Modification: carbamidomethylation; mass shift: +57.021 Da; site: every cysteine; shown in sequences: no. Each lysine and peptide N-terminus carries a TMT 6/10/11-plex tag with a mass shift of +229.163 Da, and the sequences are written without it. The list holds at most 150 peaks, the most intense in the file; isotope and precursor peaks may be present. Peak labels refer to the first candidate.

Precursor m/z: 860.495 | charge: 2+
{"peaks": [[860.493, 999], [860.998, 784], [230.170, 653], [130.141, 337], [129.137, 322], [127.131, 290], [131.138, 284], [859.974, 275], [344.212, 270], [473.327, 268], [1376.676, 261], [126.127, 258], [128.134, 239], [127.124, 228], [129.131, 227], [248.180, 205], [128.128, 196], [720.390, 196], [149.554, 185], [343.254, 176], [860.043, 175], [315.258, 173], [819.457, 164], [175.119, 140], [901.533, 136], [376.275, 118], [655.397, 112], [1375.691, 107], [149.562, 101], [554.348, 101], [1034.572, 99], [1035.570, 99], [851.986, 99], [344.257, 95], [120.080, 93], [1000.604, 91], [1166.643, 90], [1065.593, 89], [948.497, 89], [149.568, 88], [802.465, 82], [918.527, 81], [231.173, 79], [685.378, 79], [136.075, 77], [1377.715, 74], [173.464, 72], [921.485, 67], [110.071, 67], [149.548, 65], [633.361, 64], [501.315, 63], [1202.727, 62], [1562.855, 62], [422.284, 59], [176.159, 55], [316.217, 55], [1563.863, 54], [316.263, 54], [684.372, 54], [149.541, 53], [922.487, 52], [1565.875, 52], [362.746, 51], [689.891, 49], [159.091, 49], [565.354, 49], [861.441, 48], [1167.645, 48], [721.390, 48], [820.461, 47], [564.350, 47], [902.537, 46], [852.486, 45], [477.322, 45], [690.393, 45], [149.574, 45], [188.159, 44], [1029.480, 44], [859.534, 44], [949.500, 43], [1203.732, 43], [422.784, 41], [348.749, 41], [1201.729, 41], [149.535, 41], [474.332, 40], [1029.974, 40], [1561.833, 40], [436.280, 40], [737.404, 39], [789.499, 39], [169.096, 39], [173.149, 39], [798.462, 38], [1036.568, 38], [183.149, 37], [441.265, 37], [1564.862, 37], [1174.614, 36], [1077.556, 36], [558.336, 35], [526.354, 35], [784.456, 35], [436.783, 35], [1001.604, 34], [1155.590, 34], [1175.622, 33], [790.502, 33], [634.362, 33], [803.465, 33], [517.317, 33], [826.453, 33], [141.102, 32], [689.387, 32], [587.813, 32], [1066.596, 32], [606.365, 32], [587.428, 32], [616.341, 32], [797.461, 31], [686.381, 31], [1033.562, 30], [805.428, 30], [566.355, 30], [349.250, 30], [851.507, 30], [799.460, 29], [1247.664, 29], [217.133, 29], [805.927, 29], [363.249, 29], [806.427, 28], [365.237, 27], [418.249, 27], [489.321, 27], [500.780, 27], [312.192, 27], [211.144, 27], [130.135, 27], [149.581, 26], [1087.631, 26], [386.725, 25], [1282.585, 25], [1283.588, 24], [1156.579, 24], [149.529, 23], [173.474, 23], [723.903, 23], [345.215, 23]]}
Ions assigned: y1 376.275 | y2 473.327 | y3 633.361 | y4 720.390 | y5 819.457 | y6 918.527 | y7 1065.593 | y8 1166.643 | b1 344.212 | b2 441.265 | b3 554.348 | b4 655.397 | b5 802.465 | b6 901.533 | b7 1000.604 | b8 1087.631 | b9 1247.664 | b5-H2O 784.456 | a1 316.217 | a3 526.354 | parent-NH3²⁺ 851.986 | parent²⁺ 860.493 | internal PLT 312.192 | Imm-F 120.080 | whole tag 230.170 | reporter 126.127 | reporter 127.124 | reporter 127.131 | reporter 128.128 | reporter 128.134 | reporter 129.131 | reporter 129.137 | reporter 130.135 | reporter 130.141 | reporter 131.138 | whole tag M+1 231.173 | b1 M+1 345.215 | y2 M+1 474.332 | y3 M+1 634.362 | y4 M+1 721.390 | b5 M+1 803.465 | y5 M+1 820.461 | parent-NH3²⁺ M+1 852.486 | parent²⁺ M+1 860.998 | b6 M+1 902.537 | b7 M+1 1001.604 | y7 M+1 1066.596 | y8 M+1 1167.645
Matches:
1) NPLTFVVSCPK	99%
Formula: C73[13C]8H132N16[15N]2O20S; Theoretical neutral mass: 1718.9795 Da; Intensity explained: 57%; Bond coverage: 10 of 10; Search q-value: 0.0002; Protein match: Nucleoporin POM152 (POM152, G0SB44); Protein positions: 303-313; Protein's organism: Chaetomium thermophilum; Residues the ladder does not order: none
Likely also present: IPEDIPSGDYLLR (2+, m/z 858.97): y1 175.119 | y4 564.350 | b4 684.372 | b5 797.461 | y9 1033.562

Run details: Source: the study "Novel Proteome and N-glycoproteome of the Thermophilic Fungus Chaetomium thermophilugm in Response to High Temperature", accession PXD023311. The sample analysed here came from Thermochaetoides thermophila. Recorded for this sample: strain: CGMCC 3.17990; material: mycelium; medium: CCM medium; time: 3 days growth; temperature: 30, 50 and 55 °C mixed in one TMT set; fraction: 15. The sample was digested using trypsin. Instrument: Q Exactive Plus, HCD.